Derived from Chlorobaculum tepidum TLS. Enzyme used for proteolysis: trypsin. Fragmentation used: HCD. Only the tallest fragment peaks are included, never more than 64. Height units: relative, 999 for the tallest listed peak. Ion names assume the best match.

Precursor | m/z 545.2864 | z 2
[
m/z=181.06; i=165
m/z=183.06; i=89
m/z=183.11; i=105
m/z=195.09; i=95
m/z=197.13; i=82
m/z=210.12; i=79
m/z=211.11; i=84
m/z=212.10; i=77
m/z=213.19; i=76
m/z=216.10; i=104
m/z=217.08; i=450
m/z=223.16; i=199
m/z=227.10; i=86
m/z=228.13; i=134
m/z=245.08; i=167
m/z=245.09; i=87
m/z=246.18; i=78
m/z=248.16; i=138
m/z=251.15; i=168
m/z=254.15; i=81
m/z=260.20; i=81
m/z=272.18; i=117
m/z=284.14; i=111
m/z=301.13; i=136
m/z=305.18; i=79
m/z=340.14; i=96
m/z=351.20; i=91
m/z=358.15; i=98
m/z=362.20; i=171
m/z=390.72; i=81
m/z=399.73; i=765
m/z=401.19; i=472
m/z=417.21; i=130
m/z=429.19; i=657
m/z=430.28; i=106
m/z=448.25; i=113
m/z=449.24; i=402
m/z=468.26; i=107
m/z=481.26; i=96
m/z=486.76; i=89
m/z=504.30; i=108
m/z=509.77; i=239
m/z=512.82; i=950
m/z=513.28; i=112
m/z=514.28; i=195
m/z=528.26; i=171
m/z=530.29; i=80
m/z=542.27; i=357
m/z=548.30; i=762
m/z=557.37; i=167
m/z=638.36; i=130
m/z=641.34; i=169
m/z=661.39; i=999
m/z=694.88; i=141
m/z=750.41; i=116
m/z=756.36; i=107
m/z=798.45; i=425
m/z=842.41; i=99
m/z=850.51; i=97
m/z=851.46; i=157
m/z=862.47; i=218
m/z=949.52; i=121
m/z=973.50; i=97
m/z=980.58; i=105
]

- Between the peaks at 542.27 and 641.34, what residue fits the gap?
  They sit 99.07 apart, and that matches valine (V) (residue mass 99.07).

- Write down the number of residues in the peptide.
  Its length is 11 residues.

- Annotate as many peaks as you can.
  248.16 is y2 +TK, 305.18 is y3 +G, 362.20 is y4 +G, 449.24 is y5 +S, 548.30 is y6 +V, 661.39 is y7 +I, 798.45 is y8 +H, 399.73 is y8²⁺, 481.26 is y9²⁺ +Y, 509.77 is y10²⁺ +G, 429.19 is b4, 542.27 is b5 +I, 641.34 is b6 +V, 842.41 is b9 +SGG, 530.29 is y6-H2O, 390.72 is y8-H2O²⁺, 401.19 is a4, 514.28 is a5, 216.10 is int GGT, 223.16 is int HI-CO, 251.15 is int HI, 301.13 is int YH, 358.15 is int GYH, 513.28 is int YHIV

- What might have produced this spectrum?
  AGYHIVSGGTK (prob. 99%)

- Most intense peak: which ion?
  The signal at m/z 661.39 is annotated y7: the last 7 residues (IVSGGTK), charge 1+.

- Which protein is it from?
  Serine hydroxymethyltransferase (glyA, Q8KC36), residues 320 to 330.

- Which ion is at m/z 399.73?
  The signal at m/z 399.73 corresponds to y8²⁺, namely the last 8 residues (HIVSGGTK), charge 2+.

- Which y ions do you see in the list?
  y2, y3, y4, y5, y6, y7, y8, y9 and y10.